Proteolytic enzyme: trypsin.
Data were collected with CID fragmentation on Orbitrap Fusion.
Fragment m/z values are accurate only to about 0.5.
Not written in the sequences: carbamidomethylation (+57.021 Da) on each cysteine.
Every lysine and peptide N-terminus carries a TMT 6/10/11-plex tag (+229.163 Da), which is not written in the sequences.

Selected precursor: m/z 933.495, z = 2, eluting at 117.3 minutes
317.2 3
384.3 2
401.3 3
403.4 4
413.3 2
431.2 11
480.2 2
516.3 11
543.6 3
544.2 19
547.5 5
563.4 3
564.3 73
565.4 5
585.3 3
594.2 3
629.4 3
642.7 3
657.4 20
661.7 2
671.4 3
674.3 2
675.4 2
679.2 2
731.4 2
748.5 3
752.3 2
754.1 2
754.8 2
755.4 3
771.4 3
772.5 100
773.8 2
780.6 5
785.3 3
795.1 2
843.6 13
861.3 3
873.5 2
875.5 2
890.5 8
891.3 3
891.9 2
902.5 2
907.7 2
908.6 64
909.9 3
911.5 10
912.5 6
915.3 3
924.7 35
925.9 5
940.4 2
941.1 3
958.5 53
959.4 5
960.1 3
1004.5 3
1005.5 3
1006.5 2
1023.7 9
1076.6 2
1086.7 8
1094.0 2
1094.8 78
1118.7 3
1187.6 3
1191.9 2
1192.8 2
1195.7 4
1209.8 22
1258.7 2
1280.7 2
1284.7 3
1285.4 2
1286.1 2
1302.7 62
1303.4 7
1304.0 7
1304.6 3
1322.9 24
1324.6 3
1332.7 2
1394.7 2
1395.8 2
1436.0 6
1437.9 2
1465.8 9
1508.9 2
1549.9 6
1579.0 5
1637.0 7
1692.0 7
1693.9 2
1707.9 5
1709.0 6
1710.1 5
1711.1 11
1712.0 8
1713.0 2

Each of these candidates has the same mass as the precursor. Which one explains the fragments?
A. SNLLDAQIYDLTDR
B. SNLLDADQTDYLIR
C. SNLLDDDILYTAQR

Option B: SNLLDADQTDYLIR.

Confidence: 0.99
Fragment ions:
317.2: b1
401.3: y3
403.4: a2
413.3: b2-H2O
431.2: b2
516.3: a3
544.2: b3
547.5: y4-NH3
564.3: y4
565.4: y4+i
629.4: a4
657.4: b4
755.4: b5-NH3
772.5: b5
780.6: y6
843.6: b6
890.5: y7-H2O
891.3: y7-H2O+i
908.6: y7
924.7: precursor-H2O^2
958.5: b7
959.4: b7+i
1023.7: y8
1076.6: y9-H2O
1086.7: b8
1094.8: y9
1187.6: b9
1209.8: y10
1284.7: b10-H2O
1302.7: b10
1322.9: y11
1436.0: y12
1465.8: b11
1549.9: y13
1579.0: b12
1692.0: b13